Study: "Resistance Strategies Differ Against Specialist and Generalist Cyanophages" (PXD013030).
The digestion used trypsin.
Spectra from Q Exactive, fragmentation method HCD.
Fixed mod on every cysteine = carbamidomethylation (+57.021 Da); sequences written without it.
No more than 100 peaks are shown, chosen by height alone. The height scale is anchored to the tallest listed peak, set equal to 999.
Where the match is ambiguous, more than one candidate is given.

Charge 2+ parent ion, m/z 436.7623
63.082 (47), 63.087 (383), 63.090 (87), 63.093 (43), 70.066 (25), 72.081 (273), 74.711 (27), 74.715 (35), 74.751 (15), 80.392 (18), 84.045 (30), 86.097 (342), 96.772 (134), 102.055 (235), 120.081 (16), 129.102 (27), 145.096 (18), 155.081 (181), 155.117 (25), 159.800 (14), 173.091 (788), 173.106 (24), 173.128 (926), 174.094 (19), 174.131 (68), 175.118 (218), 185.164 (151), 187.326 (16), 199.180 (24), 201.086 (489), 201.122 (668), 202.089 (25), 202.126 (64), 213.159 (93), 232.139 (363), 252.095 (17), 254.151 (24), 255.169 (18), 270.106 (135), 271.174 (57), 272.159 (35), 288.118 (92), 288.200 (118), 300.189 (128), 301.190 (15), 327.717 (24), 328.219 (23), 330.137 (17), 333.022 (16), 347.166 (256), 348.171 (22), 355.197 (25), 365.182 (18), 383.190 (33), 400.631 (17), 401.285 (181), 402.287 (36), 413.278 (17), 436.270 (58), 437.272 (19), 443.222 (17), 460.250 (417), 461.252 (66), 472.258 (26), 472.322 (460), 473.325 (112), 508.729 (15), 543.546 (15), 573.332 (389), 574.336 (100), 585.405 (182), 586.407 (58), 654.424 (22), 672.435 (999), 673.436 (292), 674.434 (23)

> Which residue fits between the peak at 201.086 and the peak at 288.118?
The gap amounts to 87.032; the matching residue is serine (S) at residue mass 87.032.

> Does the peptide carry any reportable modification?
No, none to report.

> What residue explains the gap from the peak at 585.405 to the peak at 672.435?
The gap is 87.030, which matches serine (S), residue mass 87.032.

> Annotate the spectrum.
- imm E-H2O, 84.045
- imm L/I, 86.097
- imm E, 102.055
- a2, 173.091
- SL-CO internal, 173.128
- a2 M+1, 174.094
- SL-CO internal M+1, 174.131
- y1, 175.118
- b2, 201.086
- SL internal, 201.122
- b2 M+1, 202.089
- SL internal M+1, 202.126
- SLA-H2O internal, 254.151
- b3-H2O, 270.106
- y2-NH3, 271.174
- SLA internal, 272.159
- b3, 288.118
- y2, 288.200
- y6-H2O²⁺, 327.717
- b4-H2O, 383.190
- y3, 401.285
- y3 M+1, 402.287
- y4, 472.322
- y4 M+1, 473.325
- y5, 585.405
- y5 M+1, 586.407
- y6-H2O, 654.424
- y6, 672.435
- y6 M+1, 673.436
- y6 M+2, 674.434

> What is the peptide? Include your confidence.
AESLALLR 99%